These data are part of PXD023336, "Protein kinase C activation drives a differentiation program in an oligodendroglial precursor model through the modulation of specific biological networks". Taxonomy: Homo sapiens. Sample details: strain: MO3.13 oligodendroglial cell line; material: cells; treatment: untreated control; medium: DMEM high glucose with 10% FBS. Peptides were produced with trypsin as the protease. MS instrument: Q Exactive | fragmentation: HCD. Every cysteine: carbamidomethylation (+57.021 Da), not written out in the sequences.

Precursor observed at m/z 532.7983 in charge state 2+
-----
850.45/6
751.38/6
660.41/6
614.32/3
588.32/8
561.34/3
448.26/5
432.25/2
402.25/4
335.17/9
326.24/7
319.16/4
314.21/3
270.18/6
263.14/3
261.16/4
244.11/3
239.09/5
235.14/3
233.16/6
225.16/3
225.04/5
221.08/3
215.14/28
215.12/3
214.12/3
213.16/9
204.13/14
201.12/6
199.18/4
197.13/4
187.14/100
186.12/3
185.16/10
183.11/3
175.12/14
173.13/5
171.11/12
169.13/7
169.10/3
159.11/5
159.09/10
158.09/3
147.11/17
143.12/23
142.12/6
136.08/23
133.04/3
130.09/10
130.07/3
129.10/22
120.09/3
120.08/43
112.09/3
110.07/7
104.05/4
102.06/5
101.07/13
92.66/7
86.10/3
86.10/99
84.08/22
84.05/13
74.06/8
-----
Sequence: TIVYWGIGR
Match confidence: firm, 99%
Modified residues: none
Molecular formula: C51H77N13O12
Error: +0.5 ppm
Bond coverage: 5 of 8
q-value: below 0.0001
Protein: DNA mismatch repair protein Msh6 (MSH6, P52701)
Protein's organism: Homo sapiens
Measured neutral mass: 1063.582 Da
Residues whose order the peaks leave open: T1-I2, G6-G8
Assigned peaks: 74.06 -> a1; 86.10 -> imm. L/I; 112.09 -> imm. R-NH3; 136.08 -> imm. Y; 143.12 -> int GI-CO; 158.09 -> y1-NH3; 159.09 -> imm. W; 171.11 -> int GI; 175.12 -> y1; 185.16 -> int IV-CO; 187.14 -> a2; 197.13 -> b2-H2O; 213.16 -> int IV; 215.12 -> y2-NH3; 215.14 -> b2; 235.14 -> int VY-CO; 244.11 -> int WG; 263.14 -> int VY; 314.21 -> b3; 402.25 -> y4; 588.32 -> y5; 751.38 -> y6; 850.45 -> y7